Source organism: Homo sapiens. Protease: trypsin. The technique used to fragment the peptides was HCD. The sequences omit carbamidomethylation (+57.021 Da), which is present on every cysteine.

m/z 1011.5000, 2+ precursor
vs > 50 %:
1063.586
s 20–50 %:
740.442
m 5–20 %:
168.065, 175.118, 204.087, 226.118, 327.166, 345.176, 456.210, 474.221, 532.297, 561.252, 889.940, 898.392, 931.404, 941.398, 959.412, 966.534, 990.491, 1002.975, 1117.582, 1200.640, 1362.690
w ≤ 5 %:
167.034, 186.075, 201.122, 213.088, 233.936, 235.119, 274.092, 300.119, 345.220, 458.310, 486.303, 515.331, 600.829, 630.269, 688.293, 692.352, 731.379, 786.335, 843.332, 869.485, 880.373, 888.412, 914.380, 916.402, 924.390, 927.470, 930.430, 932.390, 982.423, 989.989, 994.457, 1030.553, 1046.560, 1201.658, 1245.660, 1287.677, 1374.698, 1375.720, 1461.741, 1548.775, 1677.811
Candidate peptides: {"[Carbamyl]-TVTESSSSHPPEPQGLGLR": "confident"}
Mods: carbamylation on the N-terminus
Calculated monoisotopic mass: 2020.9814 Da
Precursor mass error: +2.0 ppm
Intensity explained: 70%
Species: Homo sapiens
Observed mass: 2020.985 Da
Order not fixed by the main ion series: T1-V2, P13-Q14, G17-L18
Peak labels: 175.118 y1, 201.122 int(VT), 226.118 b2-18, 235.119 int(HP), 327.166 b3-18, 345.176 b3, 345.220 y3, 456.210 b4-18, 458.310 y4, 474.221 b4, 515.331 y5, 532.297 y10^2, 561.252 b5, 600.829 y11^2, 630.269 b6-18, 731.379 y14^2, 740.442 y7, 869.485 y8, 889.940 y17^2, 941.398 b9-18, 959.412 b9, 966.534 y9, 1002.975 parent-17^2, 1046.560 y10-17, 1063.586 y10, 1200.640 y11, 1287.677 y12, 1374.698 y13, 1461.741 y14, 1548.775 y15, 1677.811 y16